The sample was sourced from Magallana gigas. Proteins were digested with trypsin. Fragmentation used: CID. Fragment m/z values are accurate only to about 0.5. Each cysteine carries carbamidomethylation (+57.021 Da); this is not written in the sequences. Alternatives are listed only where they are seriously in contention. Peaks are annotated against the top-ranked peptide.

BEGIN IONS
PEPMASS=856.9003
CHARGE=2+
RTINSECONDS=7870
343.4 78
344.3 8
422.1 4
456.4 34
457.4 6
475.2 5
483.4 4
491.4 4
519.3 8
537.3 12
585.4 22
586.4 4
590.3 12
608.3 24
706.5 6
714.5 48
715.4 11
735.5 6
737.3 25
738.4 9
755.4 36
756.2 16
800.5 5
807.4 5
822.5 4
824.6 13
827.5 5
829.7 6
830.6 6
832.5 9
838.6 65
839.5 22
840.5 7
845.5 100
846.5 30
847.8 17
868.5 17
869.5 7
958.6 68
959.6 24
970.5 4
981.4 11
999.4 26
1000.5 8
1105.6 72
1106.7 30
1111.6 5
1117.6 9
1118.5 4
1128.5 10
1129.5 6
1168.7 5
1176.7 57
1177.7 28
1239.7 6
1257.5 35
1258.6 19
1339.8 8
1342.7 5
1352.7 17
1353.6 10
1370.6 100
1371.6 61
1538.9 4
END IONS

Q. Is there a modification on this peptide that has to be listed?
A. No modification to report.

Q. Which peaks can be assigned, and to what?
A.
y3 +PAR 343.4
y4 +I 456.4
y5 +E 585.4
y6 +E 714.5
y7 +M 845.5
y8 +I 958.6
y9 +F 1105.6
y10 +A 1176.7
y11 +Y 1339.8
b6 537.3
b7 +A 608.3
b8 +F 755.4
b9 +I 868.5
b10 +M 999.4
b11 +E 1128.5
b12 +E 1257.5
b13 +I 1370.6
b15 +PA 1538.9
y7-H2O 827.5
b6-H2O 519.3
b7-H2O 590.3
b8-H2O 737.3
b10-H2O 981.4
b12-H2O 1239.7
b13-H2O 1352.7
a13 1342.7
parent-H2O 2+ 847.8
y4 isotope 457.4
y5 isotope 586.4
y6 isotope 715.4
b8-H2O isotope 738.4
b8 isotope 756.2
y7 isotope 846.5
b9 isotope 869.5
y8 isotope 959.6
b10 isotope 1000.5
y9 isotope 1106.7
b11 isotope 1129.5
y10 isotope 1177.7
b12 isotope 1258.6
b13-H2O isotope 1353.6
b13 isotope 1371.6

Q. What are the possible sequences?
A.
1) DSGGGYAFIMEEIPAR	almost certain

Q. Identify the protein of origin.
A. Uncharacterized protein (A0A8W8IL47), residues 315 to 330; the same sequence is also encoded elsewhere (other genes: 1).

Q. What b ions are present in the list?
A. b6, b7, b8, b9, b10, b11, b12, b13 and b15.